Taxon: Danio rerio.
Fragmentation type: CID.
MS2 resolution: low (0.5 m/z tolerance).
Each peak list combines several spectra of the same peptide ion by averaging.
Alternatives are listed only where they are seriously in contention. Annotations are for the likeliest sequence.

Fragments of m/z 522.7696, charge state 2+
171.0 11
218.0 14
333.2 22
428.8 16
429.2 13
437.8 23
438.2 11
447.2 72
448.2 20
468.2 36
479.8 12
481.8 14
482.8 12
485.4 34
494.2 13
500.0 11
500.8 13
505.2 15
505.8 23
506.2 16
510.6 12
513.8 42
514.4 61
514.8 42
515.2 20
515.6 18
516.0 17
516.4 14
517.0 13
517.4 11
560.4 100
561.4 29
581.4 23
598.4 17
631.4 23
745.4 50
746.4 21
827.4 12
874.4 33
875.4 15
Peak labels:
ion	m/z
b2	171.0
y2	218.0
y3	333.2
y8²⁺	437.8
y4	447.2
y4 isotope	448.2
b5-NH3	468.2
b5	485.4
y9²⁺	494.2
parent-H2O²⁺	513.8
y5	560.4
y5 isotope	561.4
b6-NH3	581.4
b6	598.4
y6	631.4
y7	745.4
y7 isotope	746.4
b8	827.4
y8	874.4
y8 isotope	875.4
First choice: GLENALNDAK (99%)
PTMs: none
Theoretical neutral mass: 1043.5247 Da
Intensity explained: 63%
Bond coverage: 8 of 9
Residues whose order the peaks leave open: A9-K10